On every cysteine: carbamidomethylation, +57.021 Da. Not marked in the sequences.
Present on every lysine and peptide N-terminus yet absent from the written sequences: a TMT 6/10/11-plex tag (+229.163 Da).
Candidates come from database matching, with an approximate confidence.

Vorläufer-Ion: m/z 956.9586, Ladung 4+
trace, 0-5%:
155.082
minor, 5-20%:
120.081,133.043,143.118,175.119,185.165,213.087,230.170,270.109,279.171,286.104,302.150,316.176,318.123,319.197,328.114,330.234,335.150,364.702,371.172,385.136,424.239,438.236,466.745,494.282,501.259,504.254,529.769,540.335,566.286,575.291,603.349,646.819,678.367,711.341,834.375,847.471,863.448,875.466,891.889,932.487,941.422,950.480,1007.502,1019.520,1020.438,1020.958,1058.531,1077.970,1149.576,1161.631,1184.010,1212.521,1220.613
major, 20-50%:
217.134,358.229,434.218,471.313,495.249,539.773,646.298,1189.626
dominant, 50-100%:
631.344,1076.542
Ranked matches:
  QICPFGSGIIVGPDDSAVDMDECKEPDVCR (prob. 0.99)
Theoretical neutral mass: 3823.7931 Da; Explained intensity: 65%; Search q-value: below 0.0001; Species: Mus musculus
Peak annotations:
120.081,F immonium
133.043,C(cam) immonium
155.082,internal GP
175.119,y1
213.087,internal PD
230.170,tag ion
270.109,internal GPD
302.150,internal PFG
318.123,y2-NH3
328.114,internal PDD
330.234,a1
335.150,y2
358.229,b1
385.136,internal GPDD
434.218,y3
471.313,b2
603.349,a3
631.344,b3
646.298,y5
646.819,y8^2
711.341,y9^2
834.375,y11^2
847.471,a5
875.466,b5
891.889,y12^2
932.487,b6
941.422,y13^2
1019.520,b7
1058.531,b8-H2O
1076.542,b8
1077.970,y16^2
1161.631,a9
1184.010,y18^2
1189.626,b9
1212.521,y19^2

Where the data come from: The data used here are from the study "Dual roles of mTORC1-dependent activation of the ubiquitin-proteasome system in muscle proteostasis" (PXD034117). Sampled organism(s): Mus musculus. Experimental condition: material: skeletal muscle. Digest: trypsin. The measurements were made on Q Exactive HF.